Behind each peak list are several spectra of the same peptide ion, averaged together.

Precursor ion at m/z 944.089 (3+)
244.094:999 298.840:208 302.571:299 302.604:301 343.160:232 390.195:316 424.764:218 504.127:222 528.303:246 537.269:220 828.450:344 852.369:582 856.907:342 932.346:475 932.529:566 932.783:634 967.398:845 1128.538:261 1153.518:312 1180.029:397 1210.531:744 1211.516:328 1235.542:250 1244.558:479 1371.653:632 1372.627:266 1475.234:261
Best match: DGAVEAEDRVTIDF[Deamidated]TGSVDGEEFEGGK
Chance of being right: 0.90
Mods: deamidation on F14; Formula: C119H180N30O50; Matched intensity: 58%; From protein: Trigger factor (tig, P0A850); Residues: 155-181; Order not fixed by the main ion series: D1-A3, A6-D13, F14-T15, S17-V18, G20-E22, E24-K27
Fragment matches:
390.20 y4
537.27 y5
852.37 y8
967.40 y9
1153.52 y11
1210.53 y12
1180.03 y22^2+
1244.56 y23^2+
244.09 b3
343.16 b4
1371.65 b13
1235.54 y23-18^2+
1211.52 y12 13C

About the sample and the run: This one is from Escherichia coli. How were the ions fragmented? By HCD.